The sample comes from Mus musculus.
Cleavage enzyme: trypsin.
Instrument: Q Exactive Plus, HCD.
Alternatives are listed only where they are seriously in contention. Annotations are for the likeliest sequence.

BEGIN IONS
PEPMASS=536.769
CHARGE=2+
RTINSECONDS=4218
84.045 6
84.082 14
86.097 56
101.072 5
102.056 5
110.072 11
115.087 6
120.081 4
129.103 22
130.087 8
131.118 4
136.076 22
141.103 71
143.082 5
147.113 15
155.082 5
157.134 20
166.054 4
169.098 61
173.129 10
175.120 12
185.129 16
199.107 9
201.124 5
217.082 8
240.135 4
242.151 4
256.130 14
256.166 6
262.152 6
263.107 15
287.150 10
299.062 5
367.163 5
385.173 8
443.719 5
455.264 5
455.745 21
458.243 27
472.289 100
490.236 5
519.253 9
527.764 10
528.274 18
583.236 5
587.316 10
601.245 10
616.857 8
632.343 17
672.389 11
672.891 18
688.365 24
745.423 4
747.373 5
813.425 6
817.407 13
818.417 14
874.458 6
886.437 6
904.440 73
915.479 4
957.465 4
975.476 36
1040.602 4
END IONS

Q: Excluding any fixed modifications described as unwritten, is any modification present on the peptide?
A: No, nothing to report.

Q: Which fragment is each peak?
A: 175.120 y1 +R, 262.152 y2 +S, 472.289 y4 +PL, 587.316 y5 +D, 688.365 y6 +T, 817.407 y7 +E, 904.440 y8 +S, 975.476 y9 +A, 169.098 b2 +PA, 256.130 b3 +S, 385.173 b4 +E, 601.245 b6 +TD, 455.264 y4-17, 443.719 y8-18(2+), 957.465 y9-18, 367.163 b4-18, 583.236 b6-18, 141.103 a2, 527.764 p-18(2+), 173.129 LS-28 internal, 201.124 LS internal, 217.082 SE internal, 84.045 imm. E-18, 86.097 imm. L/I, 102.056 imm. E

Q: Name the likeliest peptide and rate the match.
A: PASETDPLSR
Est. probability: 99%

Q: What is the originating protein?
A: E3 ubiquitin-protein ligase RNF114 (Rnf114, Q9ET26), residues 18 to 27.